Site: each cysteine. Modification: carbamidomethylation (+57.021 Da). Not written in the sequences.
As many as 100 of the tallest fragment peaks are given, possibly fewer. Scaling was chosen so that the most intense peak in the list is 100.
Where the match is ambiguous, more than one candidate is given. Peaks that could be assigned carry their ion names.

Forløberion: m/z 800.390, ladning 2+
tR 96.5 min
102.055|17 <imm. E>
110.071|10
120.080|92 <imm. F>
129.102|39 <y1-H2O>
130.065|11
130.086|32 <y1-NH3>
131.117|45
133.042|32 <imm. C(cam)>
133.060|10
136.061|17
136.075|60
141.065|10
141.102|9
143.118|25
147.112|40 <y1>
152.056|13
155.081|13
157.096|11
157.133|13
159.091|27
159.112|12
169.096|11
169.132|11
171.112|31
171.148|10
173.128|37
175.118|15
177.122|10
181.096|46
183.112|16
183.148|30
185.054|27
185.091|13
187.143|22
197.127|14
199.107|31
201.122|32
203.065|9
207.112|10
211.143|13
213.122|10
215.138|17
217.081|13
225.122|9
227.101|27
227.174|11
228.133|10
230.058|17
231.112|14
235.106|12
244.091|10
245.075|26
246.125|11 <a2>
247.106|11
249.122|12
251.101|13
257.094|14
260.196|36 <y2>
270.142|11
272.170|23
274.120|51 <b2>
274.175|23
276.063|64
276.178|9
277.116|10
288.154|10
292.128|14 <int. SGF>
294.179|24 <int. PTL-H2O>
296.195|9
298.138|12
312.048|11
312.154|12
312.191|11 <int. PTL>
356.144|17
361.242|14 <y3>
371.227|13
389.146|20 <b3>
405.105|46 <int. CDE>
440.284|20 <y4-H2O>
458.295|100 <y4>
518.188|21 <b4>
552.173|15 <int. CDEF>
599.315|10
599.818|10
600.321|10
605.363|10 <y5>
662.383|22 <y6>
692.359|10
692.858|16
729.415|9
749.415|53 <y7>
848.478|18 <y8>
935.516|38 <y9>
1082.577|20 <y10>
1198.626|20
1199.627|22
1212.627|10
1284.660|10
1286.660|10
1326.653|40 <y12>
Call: ICDEFSVSGFPTLK
Confidence: 99%
Chemical formula: C72H110N16O23S
Monoisotopic mass: 1598.7650 Da
Matched intensity: 40%
Backbone bonds with an ion: 12 of 13
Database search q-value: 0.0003

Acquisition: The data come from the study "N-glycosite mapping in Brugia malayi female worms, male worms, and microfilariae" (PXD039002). This one is from Brugia malayi. Experimental condition: material: microfilariae; time: microfilariae; treatment: PNGase F deglycosylation in 18O water; extract: total tryptic peptides (no enrichment). The digestion used trypsin. Fragmentation: HCD; instrument: Q Exactive.